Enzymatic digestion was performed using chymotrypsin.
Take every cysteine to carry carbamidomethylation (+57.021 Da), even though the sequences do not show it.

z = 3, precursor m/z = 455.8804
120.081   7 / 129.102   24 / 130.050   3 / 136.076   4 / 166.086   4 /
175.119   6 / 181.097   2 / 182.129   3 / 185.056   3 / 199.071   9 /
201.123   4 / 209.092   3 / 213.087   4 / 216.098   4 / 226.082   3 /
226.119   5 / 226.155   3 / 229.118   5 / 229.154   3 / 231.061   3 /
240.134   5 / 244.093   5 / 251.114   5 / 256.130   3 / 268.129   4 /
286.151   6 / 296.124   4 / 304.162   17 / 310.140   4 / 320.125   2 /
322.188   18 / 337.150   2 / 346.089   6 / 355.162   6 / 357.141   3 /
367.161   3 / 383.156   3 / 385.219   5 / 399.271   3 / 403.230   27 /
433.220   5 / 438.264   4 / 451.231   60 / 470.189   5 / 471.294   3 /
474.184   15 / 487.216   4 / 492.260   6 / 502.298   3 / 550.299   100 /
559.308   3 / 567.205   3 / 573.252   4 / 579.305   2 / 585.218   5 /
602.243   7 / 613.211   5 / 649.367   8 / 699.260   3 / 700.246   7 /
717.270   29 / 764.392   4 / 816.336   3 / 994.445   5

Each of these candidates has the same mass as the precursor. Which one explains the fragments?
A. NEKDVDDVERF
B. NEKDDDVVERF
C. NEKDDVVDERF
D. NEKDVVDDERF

NEKDDDVVERF, candidate B.

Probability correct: 99%
Fragment assignments: y1 (166.086), y2 (322.188), y3 (451.231), y3^2 (226.119), y4 (550.299), y5 (649.367), y6 (764.392), y8 (994.445), b2 (244.093), b4 (487.216), b5 (602.243), b6 (717.270), b7 (816.336), y3-H2O (433.220), b2-H2O (226.082), b3-NH3 (355.162), b4-NH3 (470.189), b5-NH3 (585.218), b6-H2O (699.260), b6-NH3 (700.246), a2 (216.098), VE-CO internal (201.123), VE internal (229.118), DD internal (231.061), ER internal (286.151), DDD internal (346.089), VER internal (385.219), KDDD internal (474.184), immonium F (120.081)